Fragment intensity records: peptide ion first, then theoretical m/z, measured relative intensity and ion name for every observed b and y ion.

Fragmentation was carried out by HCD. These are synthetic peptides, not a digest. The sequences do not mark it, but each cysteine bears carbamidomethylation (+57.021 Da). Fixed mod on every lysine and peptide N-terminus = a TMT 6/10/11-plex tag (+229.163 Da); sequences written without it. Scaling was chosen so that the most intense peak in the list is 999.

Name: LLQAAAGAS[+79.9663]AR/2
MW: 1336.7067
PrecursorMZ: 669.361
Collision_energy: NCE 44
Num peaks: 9
175.119 759 y1
246.156 290 y2
343.254 999 b1
456.338 460 b2
584.397 519 b3
655.434 400 b4
726.471 280 b5
797.508 100 b6
854.530 70 b7

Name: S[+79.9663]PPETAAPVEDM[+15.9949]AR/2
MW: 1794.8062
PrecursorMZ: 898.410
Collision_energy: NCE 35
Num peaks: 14
175.119 100 y1
246.156 60 y2
393.191 130 y3
397.169 999 b1
508.218 40 y4
700.330 100 y13++
720.317 20 b4
833.382 60 y7
904.419 30 y8
963.439 50 b7
975.456 10 y9
1076.504 30 y10
1302.599 30 y12
1399.652 120 y13

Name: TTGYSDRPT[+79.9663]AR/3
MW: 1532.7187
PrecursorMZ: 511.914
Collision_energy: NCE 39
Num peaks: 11
175.119 979 y1
246.156 519 y2
262.615 40 y4++
331.218 180 b1
432.266 140 b2
489.287 999 b3
505.759 490 b7++
554.285 60 b8++
652.350 430 b4
739.382 140 b5
854.409 420 b6

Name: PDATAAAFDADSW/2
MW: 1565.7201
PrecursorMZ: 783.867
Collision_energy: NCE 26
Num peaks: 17
205.097 340 y1
292.129 579 y2
407.156 70 y3
442.250 80 b2
478.193 40 y4
513.287 70 b3
593.220 50 y5
614.335 120 b4
685.372 320 b5
740.289 60 y6
756.409 769 b6
827.446 999 b7
974.514 360 b8
1089.541 280 b9
1160.578 210 b10
1275.605 270 b11
1362.637 90 b12

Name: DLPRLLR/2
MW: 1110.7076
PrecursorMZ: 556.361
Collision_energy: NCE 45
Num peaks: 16
175.119 709 y1
288.203 70 y2
327.724 80 y5++
345.197 999 b1
356.221 280 b4++
384.266 350 y6++
401.287 110 y3
412.763 30 b5++
458.281 719 b2
469.305 20 b6++
555.334 50 b3
557.388 10 y4
654.441 60 y5
711.435 70 b4
767.525 150 y6
824.519 20 b5

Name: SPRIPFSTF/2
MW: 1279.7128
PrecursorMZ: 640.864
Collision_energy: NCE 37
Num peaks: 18
166.086 654 y1
267.134 654 y2
317.202 999 b1
342.224 103 b4++
354.166 103 y3
390.750 172 b5++
464.284 275 b6++
507.800 448 b7++
558.324 517 b8++
570.356 413 b3
598.287 620 y5
683.440 103 b4
711.371 103 y6
867.472 34 y7
927.561 138 b6
964.525 792 y8
1014.593 103 b7
1115.641 34 b8

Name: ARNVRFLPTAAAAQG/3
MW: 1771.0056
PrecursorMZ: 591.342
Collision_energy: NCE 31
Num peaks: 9
204.098 220 y2
275.135 60 y3
346.172 10 y4
543.840 30 b7++
642.891 30 b9++
678.409 150 b10++
713.928 599 b11++
749.446 999 b12++
784.965 869 b13++

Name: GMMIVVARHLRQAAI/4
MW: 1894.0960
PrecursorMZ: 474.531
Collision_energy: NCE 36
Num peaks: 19
132.102 80 y1
203.139 20 y2
287.192 70 b1
418.232 519 b2
518.312 150 y9++
541.316 30 b12+++
544.320 20 b8++
549.273 729 b3
558.336 20 y5
564.995 80 b13+++
567.846 669 y10++
588.674 60 b14+++
617.381 999 y11++
662.357 230 b4
671.420 40 y6
673.923 160 y12++
739.443 40 y13++
761.425 20 b5
808.479 50 y7

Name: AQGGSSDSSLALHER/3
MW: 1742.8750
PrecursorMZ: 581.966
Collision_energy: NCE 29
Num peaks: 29
175.119 200 y1
221.114 80 y3++
277.656 90 y4++
304.162 70 y2
313.174 190 y5++
369.716 260 y6++
413.233 180 y7++
429.266 90 b2
441.220 529 y3
456.749 340 y8++
514.262 60 y9++
543.309 240 b4
554.305 599 y4
557.778 70 y10++
601.294 60 y11++
625.342 999 y5
630.341 290 b5
717.373 200 b6
720.868 60 b13++
738.426 430 y6
825.458 310 y7
832.400 460 b7
912.490 270 y8
919.432 160 b8
1006.464 470 b9
1027.517 100 y9
1119.548 60 b10
1190.585 60 b11
1303.669 50 b12

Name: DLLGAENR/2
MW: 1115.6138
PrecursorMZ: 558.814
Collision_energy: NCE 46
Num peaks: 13
175.119 519 y1
289.162 500 y2
345.197 999 b1
418.204 30 y3
458.281 589 b2
489.242 30 y4
546.263 120 y5
571.365 270 b3
628.387 639 b4
659.347 90 y6
699.424 190 b5
772.431 280 y7
828.466 50 b6